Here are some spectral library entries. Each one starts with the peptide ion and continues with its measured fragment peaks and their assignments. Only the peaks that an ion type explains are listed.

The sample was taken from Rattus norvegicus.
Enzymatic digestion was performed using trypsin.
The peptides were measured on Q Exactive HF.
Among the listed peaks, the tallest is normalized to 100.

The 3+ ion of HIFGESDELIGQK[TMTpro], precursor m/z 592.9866
110.07	18	imm(H)
186.09	5	int. GQ
223.16	19	a2+
245.08	5	int. DE
251.15	20	b2+
305.21	7	tag ion
310.19	3	y3-NH3++
380.21	9	b3-H2O+
398.22	7	b3+
451.32	61	y1+
455.24	4	b4+
562.35	20	y2-NH3+
579.38	16	y2+
584.28	15	b5+
619.37	13	y3-NH3+
636.40	89	y3+
653.30	6	b6-H2O+
671.31	6	b6+
749.48	14	y4+
768.33	6	b7-H2O+
786.34	38	b7+
887.39	18	a8+
897.37	8	b8-H2O+
915.38	100	b8+
1000.47	16	a9+
1010.46	4	b9-H2O+
1028.47	40	b9+
Certainty: confident